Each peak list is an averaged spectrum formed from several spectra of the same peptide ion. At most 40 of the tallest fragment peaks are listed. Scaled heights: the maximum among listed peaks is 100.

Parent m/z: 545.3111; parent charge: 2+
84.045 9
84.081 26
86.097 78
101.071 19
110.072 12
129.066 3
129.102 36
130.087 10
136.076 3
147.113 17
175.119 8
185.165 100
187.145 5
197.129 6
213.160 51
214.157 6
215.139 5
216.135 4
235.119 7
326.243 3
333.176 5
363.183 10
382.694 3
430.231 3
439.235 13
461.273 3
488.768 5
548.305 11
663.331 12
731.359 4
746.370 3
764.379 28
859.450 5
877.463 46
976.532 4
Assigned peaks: 147.113 [y1 +K]; 333.176 [y3 +GE]; 461.273 [y4 +K]; 548.305 [y5 +S]; 663.331 [y6 +D]; 764.379 [y7 +T]; 382.694 [y7^2]; 877.463 [y8 +L]; 439.235 [y8^2]; 976.532 [y9 +V]; 488.768 [y9^2]; 213.160 [b2 +LV]; 326.243 [b3 +L]; 129.102 [y1-H2O]; 130.087 [y1-NH3]; 746.370 [y7-H2O]; 859.450 [y8-H2O]; 430.231 [y8-H2O^2]; 185.165 [a2]; 187.145 [internal LT-CO]; 197.129 [internal LT-H2O]; 215.139 [internal LT]; 216.135 [internal SK]; 84.045 [imm E-H2O]; 84.081 [imm K-NH3]; 86.097 [imm L/I]
Leading candidate: LVLTDSKGEK 99%
Mods: none
Monoisotopic mass: 1088.6077 Da
Explained intensity: 87%
Protein: Lipoprotein NlpE (nlpE, P40710)
Location: 98-107
Residues whose order the peaks leave open: G8-E9

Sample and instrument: The origin of the sample is Escherichia coli. The data were collected using HCD fragmentation.